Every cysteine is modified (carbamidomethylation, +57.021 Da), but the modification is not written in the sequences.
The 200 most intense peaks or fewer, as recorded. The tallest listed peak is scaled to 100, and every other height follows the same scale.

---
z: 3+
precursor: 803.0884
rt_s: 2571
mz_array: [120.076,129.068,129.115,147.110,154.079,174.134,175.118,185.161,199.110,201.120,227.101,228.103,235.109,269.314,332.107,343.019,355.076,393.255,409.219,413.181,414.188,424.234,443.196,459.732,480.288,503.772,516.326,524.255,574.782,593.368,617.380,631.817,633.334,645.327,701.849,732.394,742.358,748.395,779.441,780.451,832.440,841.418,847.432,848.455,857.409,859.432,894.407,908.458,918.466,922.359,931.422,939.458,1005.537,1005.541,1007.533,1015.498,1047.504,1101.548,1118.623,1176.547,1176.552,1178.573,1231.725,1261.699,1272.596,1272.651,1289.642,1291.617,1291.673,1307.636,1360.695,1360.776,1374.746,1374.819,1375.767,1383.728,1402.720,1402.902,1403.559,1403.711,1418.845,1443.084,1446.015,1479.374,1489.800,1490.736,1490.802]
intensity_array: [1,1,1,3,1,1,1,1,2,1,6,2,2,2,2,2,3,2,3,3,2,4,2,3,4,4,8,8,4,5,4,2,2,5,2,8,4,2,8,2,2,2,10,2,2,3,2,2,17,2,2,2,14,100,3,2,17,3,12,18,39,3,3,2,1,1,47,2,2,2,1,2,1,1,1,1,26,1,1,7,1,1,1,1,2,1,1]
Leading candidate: RVFITDDAEELIPEWLSFVK (confidence 99%)
Modified residues: none
Formula: C113H171N25O33
Calculated monoisotopic mass: 2406.2471 Da
Intensity explained: 74%
Cleavages seen: 14 of 19
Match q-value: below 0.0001
Precursor neutral mass: 2406.243 Da
Interpreted peaks: a1+ = 129.12, y1+ = 147.11, int(PE-CO) = 199.11, int(PE) = 227.10, int(PE) isotope = 228.10, int(SF) = 235.11, int(TDD) = 332.11, y3+ = 393.26, int(PEW) = 413.18, b8++ = 459.73, y4+ = 480.29, b4+ = 516.33, b9++ = 524.26, y5+ = 593.37, b5+ = 617.38, b11++ = 645.33, b6+ = 732.39, y6+ = 779.44, y6+ isotope = 780.45, b7+ = 847.43, b8+ = 918.47, y8+ = 1005.54, b9+ = 1047.50, y9+ = 1118.62, b10+ = 1176.55, y10+ = 1231.73, b11-NH3+ = 1272.60, b11+ = 1289.64, y11+ = 1360.78, b12+ = 1402.72, b12+ isotope = 1403.71, y12+ = 1489.80, y12+ isotope = 1490.80

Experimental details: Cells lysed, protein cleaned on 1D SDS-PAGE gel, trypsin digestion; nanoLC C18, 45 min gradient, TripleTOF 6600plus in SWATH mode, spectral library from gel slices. Sample details: organism: Schwanniomyces etchellsii; strain: CECT 11406; material: yeast cells. Protein digestion was performed with trypsin. Acquisition was done on TripleTOF 6600+.